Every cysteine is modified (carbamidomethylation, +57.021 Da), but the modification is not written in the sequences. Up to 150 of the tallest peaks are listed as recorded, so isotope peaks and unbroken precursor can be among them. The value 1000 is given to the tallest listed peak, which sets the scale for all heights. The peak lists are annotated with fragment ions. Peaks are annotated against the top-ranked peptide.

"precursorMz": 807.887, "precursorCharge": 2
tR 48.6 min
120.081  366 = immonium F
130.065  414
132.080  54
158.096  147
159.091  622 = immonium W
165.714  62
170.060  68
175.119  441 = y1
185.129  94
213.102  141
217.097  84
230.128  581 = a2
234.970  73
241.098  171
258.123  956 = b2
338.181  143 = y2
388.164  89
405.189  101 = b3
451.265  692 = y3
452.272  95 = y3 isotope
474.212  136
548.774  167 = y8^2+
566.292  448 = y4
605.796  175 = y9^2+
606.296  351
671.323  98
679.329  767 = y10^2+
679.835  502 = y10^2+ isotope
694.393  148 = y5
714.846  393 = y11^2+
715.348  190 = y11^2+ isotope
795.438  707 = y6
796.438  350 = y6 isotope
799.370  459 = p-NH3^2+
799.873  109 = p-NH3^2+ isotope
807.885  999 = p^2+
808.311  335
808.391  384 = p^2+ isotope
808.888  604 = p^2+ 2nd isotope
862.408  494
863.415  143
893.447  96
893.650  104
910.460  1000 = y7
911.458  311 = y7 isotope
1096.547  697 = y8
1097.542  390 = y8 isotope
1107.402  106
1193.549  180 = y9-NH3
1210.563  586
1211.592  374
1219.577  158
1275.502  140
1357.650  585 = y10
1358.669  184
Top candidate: WAFNWDTKDIYR (0.99)
Share of listed intensity explained: 74%; Cleavages seen: 11 of 11; Measured neutral mass: 1613.759 Da; Residues the ladder does not order: none

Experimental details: The sample was sourced from Homo sapiens. Digestion of the proteins employed trypsin. The peptide ions were fragmented by HCD.